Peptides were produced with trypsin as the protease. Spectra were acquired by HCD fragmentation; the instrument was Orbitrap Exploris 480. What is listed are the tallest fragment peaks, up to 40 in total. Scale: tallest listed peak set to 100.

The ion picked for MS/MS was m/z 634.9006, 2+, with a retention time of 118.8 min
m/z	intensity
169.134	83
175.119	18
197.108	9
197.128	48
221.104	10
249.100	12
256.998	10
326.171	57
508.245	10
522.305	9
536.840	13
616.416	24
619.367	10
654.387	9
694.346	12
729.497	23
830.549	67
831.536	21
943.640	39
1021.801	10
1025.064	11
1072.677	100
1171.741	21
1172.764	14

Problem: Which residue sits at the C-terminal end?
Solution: Arginine (R)

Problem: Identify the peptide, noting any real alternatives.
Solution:
1) PVEITISLLKR	0.99

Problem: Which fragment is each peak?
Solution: 175.119 (y1); 616.416 (y5); 729.497 (y6); 830.549 (y7); 943.640 (y8); 1072.677 (y9); 536.840 (y9^2); 1171.741 (y10); 197.128 (b2); 326.171 (b3); 169.134 (a2)

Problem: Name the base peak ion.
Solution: Assignment for m/z 1072.677: y9, i.e. the last 9 residues (EITISLLKR), charge 1+.

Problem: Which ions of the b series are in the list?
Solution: b2 and b3.

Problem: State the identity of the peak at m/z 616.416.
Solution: m/z 616.416 is due to y5, that is, the last 5 residues (SLLKR), charge 1+.

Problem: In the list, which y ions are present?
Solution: y1, y5, y6, y7, y8, y9 and y10.